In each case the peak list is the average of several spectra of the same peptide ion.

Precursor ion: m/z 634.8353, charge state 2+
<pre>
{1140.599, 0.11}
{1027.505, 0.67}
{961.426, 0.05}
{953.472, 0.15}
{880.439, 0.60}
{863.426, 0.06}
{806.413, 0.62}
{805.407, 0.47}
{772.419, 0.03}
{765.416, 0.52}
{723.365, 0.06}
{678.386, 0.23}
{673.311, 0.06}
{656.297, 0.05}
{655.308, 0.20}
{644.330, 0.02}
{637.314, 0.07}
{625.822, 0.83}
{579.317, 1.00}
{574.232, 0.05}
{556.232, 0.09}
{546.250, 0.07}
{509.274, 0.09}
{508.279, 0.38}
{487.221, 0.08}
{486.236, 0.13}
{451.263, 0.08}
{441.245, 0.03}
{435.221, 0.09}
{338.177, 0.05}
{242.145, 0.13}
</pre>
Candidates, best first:
- QLFDSVAGLYR, near certain, 99%
PTMs: none
Theoretical neutral mass: 1267.6561 Da
Matched intensity: 67%
Cleavages seen: 9 of 10
Stretches of unproven order: Y10-R11
Interpreted peaks:
  338.18 y2+
  451.26 y3+
  508.28 y4+
  579.32 y5+
  678.39 y6+
  765.42 y7+
  880.44 y8+
  1027.51 y9+
  1140.60 y10+
  242.15 b2+
  673.31 b6-NH3+
  625.82 p-H2O++
  509.27 y4+ M+1

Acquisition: Sample source (organism): Zea mays. Fragmentation type: CID.